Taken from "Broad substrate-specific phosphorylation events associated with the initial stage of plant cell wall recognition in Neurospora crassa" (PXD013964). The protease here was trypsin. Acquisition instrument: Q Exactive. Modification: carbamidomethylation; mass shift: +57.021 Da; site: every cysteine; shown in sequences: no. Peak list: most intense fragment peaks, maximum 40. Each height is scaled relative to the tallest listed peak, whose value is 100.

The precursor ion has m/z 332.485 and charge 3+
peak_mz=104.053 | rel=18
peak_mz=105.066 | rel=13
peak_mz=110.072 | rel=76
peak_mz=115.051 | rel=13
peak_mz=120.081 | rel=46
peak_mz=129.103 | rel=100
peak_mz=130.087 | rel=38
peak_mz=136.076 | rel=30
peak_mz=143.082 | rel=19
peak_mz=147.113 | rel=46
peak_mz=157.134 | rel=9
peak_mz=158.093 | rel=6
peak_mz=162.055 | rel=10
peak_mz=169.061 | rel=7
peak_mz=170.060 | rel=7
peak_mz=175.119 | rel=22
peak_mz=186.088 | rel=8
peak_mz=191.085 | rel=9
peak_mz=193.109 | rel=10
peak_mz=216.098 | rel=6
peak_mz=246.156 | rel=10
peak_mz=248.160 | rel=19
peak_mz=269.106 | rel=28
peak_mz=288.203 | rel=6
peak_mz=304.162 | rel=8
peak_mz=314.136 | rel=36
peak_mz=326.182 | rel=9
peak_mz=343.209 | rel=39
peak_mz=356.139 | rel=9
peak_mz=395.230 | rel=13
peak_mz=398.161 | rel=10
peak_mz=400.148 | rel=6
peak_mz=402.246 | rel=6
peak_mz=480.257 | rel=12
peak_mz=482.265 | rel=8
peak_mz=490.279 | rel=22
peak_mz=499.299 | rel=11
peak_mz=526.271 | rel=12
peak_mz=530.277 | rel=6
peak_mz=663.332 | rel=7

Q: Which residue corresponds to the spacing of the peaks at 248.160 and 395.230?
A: The interval measures 147.070 and matches phenylalanine (F), residue mass 147.068.

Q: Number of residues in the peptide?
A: 9 residues.

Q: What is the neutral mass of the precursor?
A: The calculation (m/z − 1.00728) × 3 returns 994.433 Da.

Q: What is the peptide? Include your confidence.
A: GGSMHMFTK - 99%

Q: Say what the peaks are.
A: immonium M at 104.053, immonium H at 110.072, b2 at 115.051, immonium F at 120.081, y1-H2O at 129.103, y1-NH3 at 130.087, y1 at 147.113, y2 at 248.160, SMH internal at 356.139, y3 at 395.230, MHM internal at 400.148, y4 at 526.271, y5 at 663.332